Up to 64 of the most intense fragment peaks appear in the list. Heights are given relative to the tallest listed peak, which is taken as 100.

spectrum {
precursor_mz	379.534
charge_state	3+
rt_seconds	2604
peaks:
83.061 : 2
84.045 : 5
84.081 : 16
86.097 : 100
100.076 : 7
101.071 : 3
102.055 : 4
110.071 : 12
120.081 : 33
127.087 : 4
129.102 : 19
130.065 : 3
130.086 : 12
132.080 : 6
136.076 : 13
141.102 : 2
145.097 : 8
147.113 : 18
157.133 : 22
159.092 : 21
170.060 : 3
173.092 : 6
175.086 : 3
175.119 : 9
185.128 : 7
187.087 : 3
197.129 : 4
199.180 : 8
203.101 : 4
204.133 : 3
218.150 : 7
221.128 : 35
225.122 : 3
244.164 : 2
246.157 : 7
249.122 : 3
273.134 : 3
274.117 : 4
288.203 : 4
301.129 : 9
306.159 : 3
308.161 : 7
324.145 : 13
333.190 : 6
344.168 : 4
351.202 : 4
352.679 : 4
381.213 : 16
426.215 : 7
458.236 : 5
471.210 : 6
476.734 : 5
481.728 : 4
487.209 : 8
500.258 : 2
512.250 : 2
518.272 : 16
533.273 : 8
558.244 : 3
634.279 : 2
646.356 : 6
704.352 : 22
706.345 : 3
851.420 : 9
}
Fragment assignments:
y1 +K	147.113
y2 +A	218.150
y3 +Y	381.213
y4 +H	518.272
y5 +W	704.352
y5^2	352.679
y6 +F	851.420
y6^2	426.215
y7^2 +T	476.734
y8^2 +A	512.250
b2 +LA	185.128
y1-H2O	129.102
y1-NH3	130.086
y4-H2O	500.258
y5-NH3^2	344.168
a2	157.133
AT-CO internal	145.097
AT internal	173.092
TF-CO internal	221.128
TF internal	249.122
HY-CO internal	273.134
HY internal	301.129
WH internal	324.145
WHY internal	487.209
WHYA internal	558.244
FWHY internal	634.279
K-NH3 immonium	84.081
L/I immonium	86.097
H immonium	110.071
F immonium	120.081
Y immonium	136.076
W immonium	159.092
Proposed sequence: LATFWHYAK (prob. 99%)
Mods: none
Chemical formula: C57H77N13O12
Monoisotopic mass: 1135.5815 Da
Share of listed intensity explained: 76%
Backbone bonds with an ion: 8 of 8
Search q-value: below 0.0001

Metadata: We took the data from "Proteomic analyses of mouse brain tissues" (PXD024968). Sampled organism(s): Mus musculus. Tissue proteins run briefly into an SDS-PAGE gel, single band excised, trypsin digested; label-free shotgun LC-MS/MS on a Q Exactive HF; Mascot search against mouse SwissProt. Proteins were proteolysed with trypsin. Instrument: Q Exactive HF, HCD.